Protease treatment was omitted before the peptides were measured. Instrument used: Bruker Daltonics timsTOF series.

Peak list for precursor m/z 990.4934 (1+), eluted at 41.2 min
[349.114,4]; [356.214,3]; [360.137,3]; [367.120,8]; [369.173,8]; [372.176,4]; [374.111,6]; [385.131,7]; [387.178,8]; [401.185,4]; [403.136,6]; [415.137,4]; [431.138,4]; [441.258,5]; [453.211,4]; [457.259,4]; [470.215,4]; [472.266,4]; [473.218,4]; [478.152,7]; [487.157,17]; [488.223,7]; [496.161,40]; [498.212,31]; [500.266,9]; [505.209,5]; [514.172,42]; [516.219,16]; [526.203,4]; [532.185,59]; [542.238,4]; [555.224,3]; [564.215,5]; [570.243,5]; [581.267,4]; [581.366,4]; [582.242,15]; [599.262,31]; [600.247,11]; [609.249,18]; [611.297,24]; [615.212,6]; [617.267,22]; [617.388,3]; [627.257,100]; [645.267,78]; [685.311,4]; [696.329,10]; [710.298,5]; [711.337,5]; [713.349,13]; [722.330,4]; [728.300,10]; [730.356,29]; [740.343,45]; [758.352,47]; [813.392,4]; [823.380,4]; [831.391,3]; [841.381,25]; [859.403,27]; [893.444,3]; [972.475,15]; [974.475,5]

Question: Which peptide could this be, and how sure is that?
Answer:
1. EEDGTIITL, 99%

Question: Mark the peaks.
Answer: 374.111 is b3; 431.138 is b4; 514.172 is b5-H2O; 532.185 is b5; 617.267 is a6; 617.388 is y6; 627.257 is b6-H2O; 645.267 is b6; 730.356 is a7; 740.343 is b7-H2O; 758.352 is b7; 841.381 is b8-H2O; 859.403 is b8; 972.475 is parent-H2O

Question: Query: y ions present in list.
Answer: y6.

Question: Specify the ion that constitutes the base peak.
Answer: Ion b6-H2O is the peak at m/z 627.257: the first 6 residues (EEDGTI), charge 1+ after loss of water.